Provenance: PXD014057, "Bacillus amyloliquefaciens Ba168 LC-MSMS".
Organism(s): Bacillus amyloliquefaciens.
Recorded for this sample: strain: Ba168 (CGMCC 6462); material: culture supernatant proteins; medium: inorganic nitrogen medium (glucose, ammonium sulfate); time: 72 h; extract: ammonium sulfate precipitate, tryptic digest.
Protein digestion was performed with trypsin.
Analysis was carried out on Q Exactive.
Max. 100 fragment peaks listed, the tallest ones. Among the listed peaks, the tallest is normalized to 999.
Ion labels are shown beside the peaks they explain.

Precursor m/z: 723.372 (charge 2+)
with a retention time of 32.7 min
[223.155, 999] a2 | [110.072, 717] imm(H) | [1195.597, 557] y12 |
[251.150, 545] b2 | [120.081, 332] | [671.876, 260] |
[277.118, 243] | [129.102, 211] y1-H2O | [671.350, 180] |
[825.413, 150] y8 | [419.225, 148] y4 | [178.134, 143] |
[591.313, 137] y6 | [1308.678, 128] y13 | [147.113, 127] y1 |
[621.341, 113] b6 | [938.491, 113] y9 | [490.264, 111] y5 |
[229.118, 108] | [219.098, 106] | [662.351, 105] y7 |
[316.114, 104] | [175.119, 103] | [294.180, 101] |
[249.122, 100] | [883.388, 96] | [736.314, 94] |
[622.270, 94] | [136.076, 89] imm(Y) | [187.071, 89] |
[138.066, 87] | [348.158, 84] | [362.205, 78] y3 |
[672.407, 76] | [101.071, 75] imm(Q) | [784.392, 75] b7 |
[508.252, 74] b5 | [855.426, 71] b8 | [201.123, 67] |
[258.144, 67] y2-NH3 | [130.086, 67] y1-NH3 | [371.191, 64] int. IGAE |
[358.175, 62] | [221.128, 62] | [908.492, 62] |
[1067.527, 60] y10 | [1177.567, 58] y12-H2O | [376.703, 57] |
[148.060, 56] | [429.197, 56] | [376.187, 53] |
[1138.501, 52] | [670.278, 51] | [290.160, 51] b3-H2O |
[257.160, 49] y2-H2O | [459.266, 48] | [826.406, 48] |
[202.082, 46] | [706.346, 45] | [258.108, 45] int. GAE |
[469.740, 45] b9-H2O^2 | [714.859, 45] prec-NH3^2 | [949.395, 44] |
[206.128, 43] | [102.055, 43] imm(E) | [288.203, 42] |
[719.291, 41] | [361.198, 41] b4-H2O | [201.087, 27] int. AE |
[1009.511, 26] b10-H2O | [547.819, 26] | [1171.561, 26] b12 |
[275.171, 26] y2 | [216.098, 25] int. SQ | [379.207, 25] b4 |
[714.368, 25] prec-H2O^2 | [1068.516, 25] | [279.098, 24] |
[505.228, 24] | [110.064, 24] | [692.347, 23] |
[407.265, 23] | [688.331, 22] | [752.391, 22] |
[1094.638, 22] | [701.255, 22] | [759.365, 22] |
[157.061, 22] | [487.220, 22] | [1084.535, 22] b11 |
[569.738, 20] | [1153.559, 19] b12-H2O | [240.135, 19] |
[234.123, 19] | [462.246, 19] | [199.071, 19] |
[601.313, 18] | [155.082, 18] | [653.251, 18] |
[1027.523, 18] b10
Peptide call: HIGAEIYATAGSQK
Estimated confidence: confident, 99%
Mods: none
Elemental formula: C63H100N18O21
Monoisotopic mass: 1444.7310 Da
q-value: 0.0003